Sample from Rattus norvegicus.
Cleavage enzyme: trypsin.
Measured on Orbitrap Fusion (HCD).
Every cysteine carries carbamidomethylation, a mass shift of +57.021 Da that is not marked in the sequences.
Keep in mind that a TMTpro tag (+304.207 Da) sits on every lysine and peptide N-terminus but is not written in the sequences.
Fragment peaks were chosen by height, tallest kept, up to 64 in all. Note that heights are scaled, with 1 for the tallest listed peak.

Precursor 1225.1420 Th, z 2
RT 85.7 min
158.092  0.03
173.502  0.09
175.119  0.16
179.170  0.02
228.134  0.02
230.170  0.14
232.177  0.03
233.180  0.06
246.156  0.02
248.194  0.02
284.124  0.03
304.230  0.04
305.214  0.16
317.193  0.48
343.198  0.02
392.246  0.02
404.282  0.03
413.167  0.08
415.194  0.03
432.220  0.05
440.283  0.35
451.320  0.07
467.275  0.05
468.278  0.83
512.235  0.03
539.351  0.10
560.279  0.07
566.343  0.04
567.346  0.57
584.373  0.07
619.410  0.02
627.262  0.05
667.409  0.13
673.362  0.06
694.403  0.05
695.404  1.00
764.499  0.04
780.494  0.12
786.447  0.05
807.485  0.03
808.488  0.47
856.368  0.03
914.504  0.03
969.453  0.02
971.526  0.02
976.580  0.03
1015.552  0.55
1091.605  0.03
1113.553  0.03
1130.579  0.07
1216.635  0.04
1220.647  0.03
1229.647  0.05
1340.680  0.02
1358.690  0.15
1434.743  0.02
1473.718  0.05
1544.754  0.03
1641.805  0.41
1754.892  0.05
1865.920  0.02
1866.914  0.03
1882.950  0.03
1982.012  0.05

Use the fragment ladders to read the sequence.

The precursor is at m/z 1225.1420, its charge is 2+, and its neutral mass is 2448.269 Da.

y series | from C-terminus | start H2O + H+ (19.018):
y1 175.119: +156.101 = R
y2 246.156: +71.037 = A
y3 317.193: +71.037 = A
y4 432.220: +115.027 = D
y5 560.279: +128.059 = Q
y6 673.362: +113.083 = L/I
y7 786.447: +113.085 = L/I
y8 914.504: +128.057 = Q
y9 1015.552: +101.048 = T
y10 1130.579: +115.027 = D
y11 1229.647: +99.068 = V
y12 1358.690: +129.043 = E
y13 1473.718: +115.028 = D
y14 1544.754: +71.036 = A
y15 1641.805: +97.051 = P
y16 1754.892: +113.087 = L/I
y17 1882.950: +128.058 = Q
y18 1982.012: +99.062 = V
Last y ion to MH+: 467.26 = Y with the terminal +304.21

b ladder, starting at 1.007 for a proton, read from the N-terminus:
b1 468.278: +467.271 = Y with the terminal +304.21
b2 567.346: +99.068 = V
b3 695.404: +128.058 = Q
b4 808.488: +113.084 = L/I
b6 976.580: +168.092 = maybe A + P; order not shown
b7 1091.605: +115.025 = D
b8 1220.647: +129.042 = E
b10 1434.743: +214.096 = maybe D + V; order not shown

This spectrum was matched to YVQLPADEVDTQLLQDAAR, which has a computed mass of 2448.282 Da. These steps cannot tell L from I.

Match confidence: probable
Fragment assignments: 158.092 y1-NH3, 175.119 y1, 228.134 int VQ, 246.156 y2, 284.124 int PAD, 305.214 whole tag, 317.193 y3, 343.198 int TQL, 413.167 int PADE, 415.194 y4-NH3, 432.220 y4, 440.283 a1, 468.278 b1, 512.235 int PADEV, 539.351 a2, 560.279 y5, 567.346 b2, 627.262 int PADEVD, 667.409 a3, 673.362 y6, 695.404 b3, 780.494 a4, 786.447 y7, 808.488 b4, 914.504 y8, 976.580 b6, 1015.552 y9, 1091.605 b7, 1113.553 y10-NH3, 1130.579 y10, 1216.635 parent-NH3^2, 1220.647 b8, 1229.647 y11, 1340.680 y12-H2O, 1358.690 y12, 1434.743 b10, 1473.718 y13, 1544.754 y14, 1641.805 y15, 1754.892 y16, 1865.920 y17-NH3, 1866.914 y17-NH3+i, 1882.950 y17, 1982.012 y18